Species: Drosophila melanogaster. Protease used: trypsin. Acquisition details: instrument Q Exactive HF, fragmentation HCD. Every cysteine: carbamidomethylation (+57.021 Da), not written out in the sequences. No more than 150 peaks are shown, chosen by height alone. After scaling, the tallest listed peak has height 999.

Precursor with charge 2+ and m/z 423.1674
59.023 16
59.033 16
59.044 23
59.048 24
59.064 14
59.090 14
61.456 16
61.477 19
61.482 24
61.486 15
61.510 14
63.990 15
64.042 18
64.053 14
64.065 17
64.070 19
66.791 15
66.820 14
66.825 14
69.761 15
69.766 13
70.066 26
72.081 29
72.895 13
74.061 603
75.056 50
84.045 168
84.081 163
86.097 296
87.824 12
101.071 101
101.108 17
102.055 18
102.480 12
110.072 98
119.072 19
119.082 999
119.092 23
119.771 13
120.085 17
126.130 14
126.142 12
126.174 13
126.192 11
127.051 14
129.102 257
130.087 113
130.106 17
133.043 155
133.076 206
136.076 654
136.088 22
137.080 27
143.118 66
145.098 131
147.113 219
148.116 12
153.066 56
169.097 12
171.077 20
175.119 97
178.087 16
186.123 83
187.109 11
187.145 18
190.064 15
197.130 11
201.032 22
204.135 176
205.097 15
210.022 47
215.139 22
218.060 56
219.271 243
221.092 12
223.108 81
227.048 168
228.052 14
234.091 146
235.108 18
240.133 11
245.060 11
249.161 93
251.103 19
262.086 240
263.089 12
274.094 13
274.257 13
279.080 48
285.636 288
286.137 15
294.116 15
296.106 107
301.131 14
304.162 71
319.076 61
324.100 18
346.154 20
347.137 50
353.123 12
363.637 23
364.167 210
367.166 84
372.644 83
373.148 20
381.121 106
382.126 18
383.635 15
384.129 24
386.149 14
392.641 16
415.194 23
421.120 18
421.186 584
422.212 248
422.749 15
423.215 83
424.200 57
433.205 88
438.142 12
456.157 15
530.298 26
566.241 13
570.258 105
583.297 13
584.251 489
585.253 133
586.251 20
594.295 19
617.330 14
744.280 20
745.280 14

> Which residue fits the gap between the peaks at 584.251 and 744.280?
Gap 160.029: cysteine (C) with carbamidomethylation, residue mass 160.031.

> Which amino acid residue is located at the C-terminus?
K, lysine.

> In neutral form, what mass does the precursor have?
844.320 Da. Working: subtract the proton mass 1.00728 from the m/z, then multiply by 2.

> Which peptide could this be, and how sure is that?
TCYGCGK
Confidence: 0.99
Alternatives: nothing close

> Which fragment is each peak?
- 74.061: a(1)
- 84.081: imm K-NH3
- 101.108: imm K
- 129.102: y(1)-H2O
- 130.087: y(1)-NH3
- 130.106: y(1)-H2O M+1
- 133.043: imm C(cam)
- 136.076: imm Y
- 137.080: imm Y M+1
- 147.113: y(1)
- 148.116: y(1) M+1
- 186.123: y(2)-H2O
- 187.109: y(2)-NH3
- 204.135: y(2)
- 234.091: a(2)
- 262.086: b(2)
- 263.089: b(2) M+1
- 346.154: y(3)-H2O
- 347.137: y(3)-NH3
- 364.167: y(3)
- 372.644: y(6)^2
- 373.148: y(6)^2 M+1
- 381.121: internal CYG
- 382.126: internal CYG M+1
- 421.186: y(4)
- 438.142: internal YGCG
- 584.251: y(5)
- 585.253: y(5) M+1
- 586.251: y(5) M+2
- 744.280: y(6)
- 745.280: y(6) M+1

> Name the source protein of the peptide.
CCHC-type zinc finger nucleic acid binding protein (CNBP, Q8T8R1), residues 144 to 150.